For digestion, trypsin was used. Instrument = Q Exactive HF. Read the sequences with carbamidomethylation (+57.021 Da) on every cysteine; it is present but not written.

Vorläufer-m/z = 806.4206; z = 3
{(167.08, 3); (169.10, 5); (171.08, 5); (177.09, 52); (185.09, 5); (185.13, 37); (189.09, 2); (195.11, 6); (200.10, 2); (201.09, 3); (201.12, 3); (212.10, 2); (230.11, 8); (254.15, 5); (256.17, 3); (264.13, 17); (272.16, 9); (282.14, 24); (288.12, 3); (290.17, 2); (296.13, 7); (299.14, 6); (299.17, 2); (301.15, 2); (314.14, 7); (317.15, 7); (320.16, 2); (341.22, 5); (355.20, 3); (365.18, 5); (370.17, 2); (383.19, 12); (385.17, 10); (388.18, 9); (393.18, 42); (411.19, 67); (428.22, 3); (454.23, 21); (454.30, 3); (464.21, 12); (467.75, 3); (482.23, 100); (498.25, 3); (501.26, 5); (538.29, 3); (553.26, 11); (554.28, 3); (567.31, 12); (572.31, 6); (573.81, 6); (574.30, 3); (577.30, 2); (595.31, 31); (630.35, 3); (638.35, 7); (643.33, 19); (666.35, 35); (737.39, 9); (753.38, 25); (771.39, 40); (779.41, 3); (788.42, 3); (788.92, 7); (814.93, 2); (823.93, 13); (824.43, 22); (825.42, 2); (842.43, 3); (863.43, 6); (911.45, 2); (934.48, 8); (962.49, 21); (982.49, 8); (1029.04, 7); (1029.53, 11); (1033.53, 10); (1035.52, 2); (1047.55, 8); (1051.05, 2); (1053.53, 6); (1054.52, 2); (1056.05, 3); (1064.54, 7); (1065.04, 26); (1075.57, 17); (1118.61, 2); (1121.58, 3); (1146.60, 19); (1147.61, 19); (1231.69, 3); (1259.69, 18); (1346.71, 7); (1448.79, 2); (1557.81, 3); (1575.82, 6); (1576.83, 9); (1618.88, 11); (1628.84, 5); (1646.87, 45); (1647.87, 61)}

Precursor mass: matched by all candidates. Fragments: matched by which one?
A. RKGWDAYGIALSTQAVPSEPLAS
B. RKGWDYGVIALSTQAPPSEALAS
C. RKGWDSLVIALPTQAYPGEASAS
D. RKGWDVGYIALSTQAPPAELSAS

Answer: B, RKGWDYGVIALSTQAPPSEALAS. Number of matched b and y ions: 5 for A, 20 for B, 2 for C and 16 for D.

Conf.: very high
Fragment ions: {"177.09": "y(2)", "290.17": "y(3)", "771.39": "y(8)", "842.43": "y(9)", "643.33": "b(5)", "863.43": "b(7)", "962.49": "b(8)", "1075.57": "b(9)", "538.29": "b(9)++", "1146.60": "b(10)", "573.81": "b(10)++", "1259.69": "b(11)", "630.35": "b(11)++", "1346.71": "b(12)", "1575.82": "b(14)", "788.42": "b(14)++", "1646.87": "b(15)", "823.93": "b(15)++", "1029.04": "b(19)++", "1064.54": "b(20)++", "272.16": "y(3)-H2O", "753.38": "y(8)-H2O", "1053.53": "y(11)-H2O", "1054.52": "y(11)-NH3", "1557.81": "b(14)-H2O", "779.41": "b(14)-H2O++", "1628.84": "b(15)-H2O", "814.93": "b(15)-H2O++", "1056.05": "b(20)-NH3++", "1147.61": "b(22)-H2O++", "1118.61": "a(10)", "1618.88": "a(15)", "256.17": "int. ALA", "264.13": "int. PPS-H2O", "282.14": "int. PPS", "288.12": "int. SEA", "296.13": "int. PSE-H2O", "299.14": "int. STQ-H2O", "301.15": "int. TQA", "314.14": "int. PSE", "317.15": "int. STQ", "320.16": "int. YGV", "341.22": "int. GVIA", "388.18": "int. STQA", "411.19": "int. PPSE", "482.23": "int. PPSEA", "595.31": "int. PPSEAL", "824.43": "b(15)++ 13C", "1029.53": "b(19)++ 13C", "1576.83": "b(14) 13C", "1647.87": "b(15) 13C"}